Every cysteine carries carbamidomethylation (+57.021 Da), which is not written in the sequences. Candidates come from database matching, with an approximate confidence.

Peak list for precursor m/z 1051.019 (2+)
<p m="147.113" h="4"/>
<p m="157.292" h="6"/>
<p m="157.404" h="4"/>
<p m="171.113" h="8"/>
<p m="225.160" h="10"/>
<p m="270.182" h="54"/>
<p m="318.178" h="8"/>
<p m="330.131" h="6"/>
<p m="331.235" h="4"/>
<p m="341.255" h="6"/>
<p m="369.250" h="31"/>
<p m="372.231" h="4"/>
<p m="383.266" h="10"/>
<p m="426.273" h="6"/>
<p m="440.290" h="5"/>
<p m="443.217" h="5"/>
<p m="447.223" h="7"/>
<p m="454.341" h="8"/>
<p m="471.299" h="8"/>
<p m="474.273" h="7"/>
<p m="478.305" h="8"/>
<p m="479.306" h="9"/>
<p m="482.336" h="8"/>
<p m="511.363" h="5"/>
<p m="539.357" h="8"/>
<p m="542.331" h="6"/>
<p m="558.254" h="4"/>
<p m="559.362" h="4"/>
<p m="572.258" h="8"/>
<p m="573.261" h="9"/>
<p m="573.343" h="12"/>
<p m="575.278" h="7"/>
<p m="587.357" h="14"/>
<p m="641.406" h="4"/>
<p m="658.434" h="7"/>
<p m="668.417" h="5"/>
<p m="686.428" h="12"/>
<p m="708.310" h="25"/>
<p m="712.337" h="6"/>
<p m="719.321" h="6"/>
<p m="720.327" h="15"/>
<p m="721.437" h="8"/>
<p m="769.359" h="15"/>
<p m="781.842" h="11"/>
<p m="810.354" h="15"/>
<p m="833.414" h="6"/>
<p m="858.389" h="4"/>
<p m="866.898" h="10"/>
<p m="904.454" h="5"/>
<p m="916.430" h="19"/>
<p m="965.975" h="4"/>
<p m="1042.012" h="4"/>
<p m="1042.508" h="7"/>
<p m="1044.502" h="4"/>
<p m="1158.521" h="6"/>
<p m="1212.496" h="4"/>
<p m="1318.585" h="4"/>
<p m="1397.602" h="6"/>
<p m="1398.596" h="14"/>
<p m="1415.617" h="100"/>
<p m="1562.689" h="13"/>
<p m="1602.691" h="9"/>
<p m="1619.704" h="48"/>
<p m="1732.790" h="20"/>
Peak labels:
- y(1), 147.113
- b(2), 171.113
- b(3), 270.182
- y(3), 318.178
- a(4), 341.255
- b(4), 369.250
- y(4), 447.223
- a(5), 454.341
- b(5), 482.336
- a(6), 511.363
- b(6), 539.357
- y(5)-NH3, 558.254
- y(5), 575.278
- a(7), 658.434
- b(7)-H2O, 668.417
- b(7), 686.428
- y(12)++, 708.310
- y(6), 712.337
- y(7), 769.359
- y(13)++, 781.842
- y(14)++, 810.354
- y(15)-NH3++, 858.389
- y(15)++, 866.898
- y(8), 916.430
- y(17)++, 965.975
- precursor-H2O++, 1042.012
- precursor-NH3++, 1042.508
- y(10), 1158.521
- y(12)-H2O, 1397.602
- y(12)-NH3, 1398.596
- y(12), 1415.617
- y(13), 1562.689
- y(14)-NH3, 1602.691
- y(14), 1619.704
- y(15), 1732.790
First choice: GLVVLGFPCNQFGHQENGK (99%)
Theoretical neutral mass: 2100.0211 Da
Explained intensity: 72%
Cleavages seen: 14 of 18
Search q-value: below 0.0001
Protein: Glutathione peroxidase 1 (Gpx1, P11352)
Position in protein: 68-86
Protein's organism: Mus musculus
Order not shown by the fragments: G1-L2, P8-C9, N10-Q11, N17-G18

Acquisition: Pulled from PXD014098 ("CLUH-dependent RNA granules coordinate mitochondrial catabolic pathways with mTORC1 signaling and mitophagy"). Biological source: Mus musculus. Protein cleavage by trypsin. Note that the data were acquired on Q Exactive with HCD fragmentation.